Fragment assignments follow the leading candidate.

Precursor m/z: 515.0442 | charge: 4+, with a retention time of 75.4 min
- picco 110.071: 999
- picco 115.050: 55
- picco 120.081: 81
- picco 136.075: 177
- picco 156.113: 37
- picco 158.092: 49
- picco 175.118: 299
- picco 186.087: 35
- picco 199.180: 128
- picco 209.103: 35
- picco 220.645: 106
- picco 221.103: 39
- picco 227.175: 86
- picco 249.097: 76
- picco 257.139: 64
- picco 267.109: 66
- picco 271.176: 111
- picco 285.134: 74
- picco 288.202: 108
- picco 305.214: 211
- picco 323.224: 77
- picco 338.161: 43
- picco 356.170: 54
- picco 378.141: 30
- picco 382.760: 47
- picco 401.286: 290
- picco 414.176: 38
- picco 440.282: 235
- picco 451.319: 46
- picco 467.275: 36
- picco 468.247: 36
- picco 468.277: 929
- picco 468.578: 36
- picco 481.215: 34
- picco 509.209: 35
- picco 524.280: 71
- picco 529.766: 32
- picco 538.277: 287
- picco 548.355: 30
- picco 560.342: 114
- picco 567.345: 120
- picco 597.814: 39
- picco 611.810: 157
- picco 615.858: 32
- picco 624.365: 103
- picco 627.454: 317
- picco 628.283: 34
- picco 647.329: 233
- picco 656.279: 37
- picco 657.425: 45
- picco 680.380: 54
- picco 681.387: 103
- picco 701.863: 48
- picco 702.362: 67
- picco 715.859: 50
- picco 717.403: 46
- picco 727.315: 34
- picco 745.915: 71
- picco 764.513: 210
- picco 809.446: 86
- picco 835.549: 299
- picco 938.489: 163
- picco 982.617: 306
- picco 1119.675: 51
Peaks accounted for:
ion	m/z
y_1	175.118
y_2	288.202
y_3	401.286
y_5	627.454
y_6	764.513
y_6++	382.760
y_7	835.549
y_8	982.617
y_9	1119.675
y_9++	560.342
y_12++	717.403
y_13++	745.915
b_1	468.277
b_2	567.345
b_3	624.365
b_4	681.387
b_5	809.446
b_6	938.489
b_7++	538.277
b_8++	611.810
b_9++	647.329
b_10++	715.859
y_1-NH3	158.092
y_2-NH3	271.176
y_10-H2O++	615.858
y_11-NH3++	680.380
b_7-NH3++	529.766
a_1	440.282
internal-GG	115.050
internal-GQ	186.087
internal-LL-CO	199.180
internal-AH	209.103
internal-LL	227.175
internal-EH-H2O	249.097
internal-HF-CO	257.139
internal-EH	267.109
internal-HF	285.134
internal-HFA	356.170
internal-EHF	414.176
imm(H)	110.071
imm(F)	120.081
imm(Y)	136.075
cleaved tag	305.214
Peptide matches:
  (tmtpro)-YVGGQEHFAHLLILR | very high
PTMs: a TMTpro tag on the N-terminus; Chemical formula: C90[13C]7H150N24[15N]2O23; Theoretical neutral mass: 2056.1543 Da; Precursor mass error: -3.2 ppm; Bond coverage: 13 of 14; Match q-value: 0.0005; Organism: Homo sapiens

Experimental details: Sample from Homo sapiens. The digestion used trypsin. Instrument = Orbitrap Exploris 480; fragmentation = HCD.